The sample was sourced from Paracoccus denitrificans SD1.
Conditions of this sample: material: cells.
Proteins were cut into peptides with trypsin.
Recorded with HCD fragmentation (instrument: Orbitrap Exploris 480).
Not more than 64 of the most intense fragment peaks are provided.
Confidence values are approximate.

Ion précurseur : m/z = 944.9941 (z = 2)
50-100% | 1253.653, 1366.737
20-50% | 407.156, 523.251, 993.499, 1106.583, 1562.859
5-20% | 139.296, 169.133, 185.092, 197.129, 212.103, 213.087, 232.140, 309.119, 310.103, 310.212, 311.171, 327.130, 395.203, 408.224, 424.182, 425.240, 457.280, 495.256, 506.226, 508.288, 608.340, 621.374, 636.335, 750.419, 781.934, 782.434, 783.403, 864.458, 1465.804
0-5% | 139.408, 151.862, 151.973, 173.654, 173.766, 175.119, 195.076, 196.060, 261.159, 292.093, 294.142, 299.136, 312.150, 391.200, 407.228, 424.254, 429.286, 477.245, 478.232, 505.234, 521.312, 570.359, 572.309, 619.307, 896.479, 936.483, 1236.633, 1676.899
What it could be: {"DPNPVIFLENEILYGR": "confident, 99%"}
Mods: none
Calculated monoisotopic mass: 1887.9731 Da
Precursor mass error: +0.3 ppm
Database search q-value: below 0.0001
Protein: Pyruvate dehydrogenase E1 component subunit beta (Pden_3891, A1B8W3)
Protein positions: 294-309
Measured neutral mass: 1887.974 Da
Assigned peaks: int PV-CO 169.133; y1 175.119; a2 185.092; b2-H2O 195.076; int PV 197.129; int PN 212.103; b2 213.087; y2 232.140; int IF 261.159; a3 299.136; b3-H2O 309.119; b3-NH3 310.103; int PVI 310.212; int NPV 311.171; b3 327.130; y3 395.203; b4-NH3 407.156; int PNPV 408.224; b4 424.182; int NPVI 424.254; int PVIF 457.280; a5 495.256; b5-NH3 506.226; y4 508.288; int PNPVI 521.312; b5 523.251; a6 608.340; b6-NH3 619.307; y5 621.374; b6 636.335; y6 750.419; y13 2+ 781.934; y13 2+ isotope 782.434; b7 783.403; y7 864.458; b8 896.479; precursor-NH3 2+ 936.483; y8 993.499; y9 1106.583; y10-NH3 1236.633; y10 1253.653; y11 1366.737; y12 1465.804; y13 1562.859; y14 1676.899